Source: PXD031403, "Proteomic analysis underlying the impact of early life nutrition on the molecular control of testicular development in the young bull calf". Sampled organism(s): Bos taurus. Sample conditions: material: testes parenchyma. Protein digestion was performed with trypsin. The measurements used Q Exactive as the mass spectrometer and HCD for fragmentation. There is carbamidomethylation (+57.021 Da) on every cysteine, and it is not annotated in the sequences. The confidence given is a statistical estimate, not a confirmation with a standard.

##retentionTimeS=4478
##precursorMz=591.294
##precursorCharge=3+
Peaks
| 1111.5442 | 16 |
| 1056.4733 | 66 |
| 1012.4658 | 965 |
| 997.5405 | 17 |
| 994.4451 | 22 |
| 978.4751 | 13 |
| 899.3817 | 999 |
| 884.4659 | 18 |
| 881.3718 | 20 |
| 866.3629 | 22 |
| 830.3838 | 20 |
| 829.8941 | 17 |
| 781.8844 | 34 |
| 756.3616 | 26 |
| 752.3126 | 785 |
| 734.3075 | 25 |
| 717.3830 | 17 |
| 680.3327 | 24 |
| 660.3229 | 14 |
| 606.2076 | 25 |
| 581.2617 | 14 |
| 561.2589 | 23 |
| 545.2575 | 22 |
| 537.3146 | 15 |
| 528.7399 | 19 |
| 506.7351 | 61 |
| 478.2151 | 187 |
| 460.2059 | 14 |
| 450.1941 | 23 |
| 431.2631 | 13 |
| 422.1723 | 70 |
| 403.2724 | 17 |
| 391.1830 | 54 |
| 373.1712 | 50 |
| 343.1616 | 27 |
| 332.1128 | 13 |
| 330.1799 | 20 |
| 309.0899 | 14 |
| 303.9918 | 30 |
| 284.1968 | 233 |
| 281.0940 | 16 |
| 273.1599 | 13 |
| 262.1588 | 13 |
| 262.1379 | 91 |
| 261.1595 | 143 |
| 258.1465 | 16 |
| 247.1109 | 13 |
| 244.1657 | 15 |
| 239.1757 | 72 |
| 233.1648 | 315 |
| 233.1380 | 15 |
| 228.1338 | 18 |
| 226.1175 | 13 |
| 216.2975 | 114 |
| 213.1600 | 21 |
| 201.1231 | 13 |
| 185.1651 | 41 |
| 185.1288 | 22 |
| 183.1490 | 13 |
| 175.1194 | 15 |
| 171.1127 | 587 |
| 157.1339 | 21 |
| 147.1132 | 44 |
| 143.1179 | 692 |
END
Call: IFDVQLPHYNPGDEK
Chance of being right: 90%
Modifications: none
Formula: C81H118N20O25
Intensity explained: 12%
Source protein: Prostacyclin synthase (PTGIS, Q29626)
Protein positions: 107-121
Species: Bos taurus
Measured neutral mass: 1770.860 Da
Interpreted peaks: {"y1": 147.1132, "a2": 233.1648, "y2-H2O": 258.1465, "b2": 261.1595, "y3-H2O": 373.1712, "y3": 391.1830, "y9(2+)": 528.7399, "y5": 545.2575, "y13(2+)": 756.3616, "y14(2+)": 829.8941, "y9": 1056.4733}